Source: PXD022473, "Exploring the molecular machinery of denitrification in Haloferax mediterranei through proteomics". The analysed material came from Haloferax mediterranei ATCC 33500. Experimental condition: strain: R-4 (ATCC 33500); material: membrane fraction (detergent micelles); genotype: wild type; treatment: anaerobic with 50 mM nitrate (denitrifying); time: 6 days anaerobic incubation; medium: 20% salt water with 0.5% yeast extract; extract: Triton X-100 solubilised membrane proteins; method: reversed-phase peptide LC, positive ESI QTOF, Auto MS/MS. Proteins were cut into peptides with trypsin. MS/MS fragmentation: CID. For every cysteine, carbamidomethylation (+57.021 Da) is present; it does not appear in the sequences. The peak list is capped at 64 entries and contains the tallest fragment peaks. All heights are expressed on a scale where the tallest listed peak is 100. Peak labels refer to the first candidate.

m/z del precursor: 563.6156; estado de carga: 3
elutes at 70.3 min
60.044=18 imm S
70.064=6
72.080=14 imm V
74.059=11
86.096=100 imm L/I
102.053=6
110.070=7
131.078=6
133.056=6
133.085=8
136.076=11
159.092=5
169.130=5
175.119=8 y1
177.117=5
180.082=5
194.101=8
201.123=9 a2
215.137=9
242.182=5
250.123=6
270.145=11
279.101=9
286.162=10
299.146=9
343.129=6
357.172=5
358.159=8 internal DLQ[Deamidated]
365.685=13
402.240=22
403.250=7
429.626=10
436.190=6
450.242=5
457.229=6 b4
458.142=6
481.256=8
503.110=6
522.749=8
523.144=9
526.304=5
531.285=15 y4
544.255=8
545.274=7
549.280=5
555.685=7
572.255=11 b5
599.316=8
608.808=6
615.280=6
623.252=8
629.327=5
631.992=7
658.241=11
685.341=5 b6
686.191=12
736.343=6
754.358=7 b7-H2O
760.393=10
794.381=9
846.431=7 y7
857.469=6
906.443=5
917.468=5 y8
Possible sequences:
1. LDDLDLSASDLQ[Deamidated]VQR, very likely
2. LDDLDLSASDLQVQ[Deamidated]R, long shot
The peaks do not settle the modification site.
Mods: deamidation on Q12; Molecular formula: C70H117N19O29; Calculated monoisotopic mass: 1687.8265 Da; Error: -0.9 ppm; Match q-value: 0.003; Observed mass: 1687.825 Da